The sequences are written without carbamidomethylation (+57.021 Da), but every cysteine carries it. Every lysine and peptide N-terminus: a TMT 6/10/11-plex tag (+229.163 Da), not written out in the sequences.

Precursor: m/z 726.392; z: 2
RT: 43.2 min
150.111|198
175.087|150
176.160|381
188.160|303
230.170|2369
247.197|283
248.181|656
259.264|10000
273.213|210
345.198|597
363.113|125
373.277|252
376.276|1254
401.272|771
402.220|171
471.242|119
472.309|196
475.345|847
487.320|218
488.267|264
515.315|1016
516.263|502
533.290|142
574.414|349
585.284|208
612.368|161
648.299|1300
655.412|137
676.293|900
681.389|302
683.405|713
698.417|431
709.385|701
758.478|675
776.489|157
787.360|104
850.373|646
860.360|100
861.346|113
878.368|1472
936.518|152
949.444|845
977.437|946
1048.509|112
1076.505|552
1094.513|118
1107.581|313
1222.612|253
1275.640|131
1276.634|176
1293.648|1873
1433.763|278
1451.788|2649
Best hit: DGNCW(+15.99)VVK
ID confidence: 0.90
Elemental formula: C58[13C]8H104N14[15N]2O18S
Monoisotopic mass: 1450.7644 Da
Intensity explained: 39%
Backbone bonds with an ion: 7 of 7
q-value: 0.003
Protein: Spore coat protein G (cotG, P39801)
Species: Bacillus subtilis
Precursor neutral mass: 1450.769 Da
Residues whose order the peaks leave open: none
Interpreted peaks: [(376.276, "y1"), (475.345, "y2"), (574.414, "y3"), (776.489, "y4"), (936.518, "y5"), (1107.581, "y7"), (345.198, "b1"), (402.220, "b2"), (516.263, "b3"), (676.293, "b4"), (878.368, "b5"), (977.437, "b6"), (1076.505, "b7"), (758.478, "y4-H2O"), (860.360, "b5-H2O"), (861.346, "b5-NH3"), (488.267, "a3"), (648.299, "a4"), (850.373, "a5"), (949.444, "a6"), (1048.509, "a7"), (230.170, "cleaved tag")]

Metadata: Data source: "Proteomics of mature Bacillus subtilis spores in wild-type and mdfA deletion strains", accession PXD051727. Biological source: Bacillus subtilis PY79. Recorded for this sample: strain: PY79; material: mature spores; extract: high pH reversed-phase peptide fraction; fraction: 5. The proteins were cleaved with trypsin. Mass spectrometer used: Orbitrap Fusion.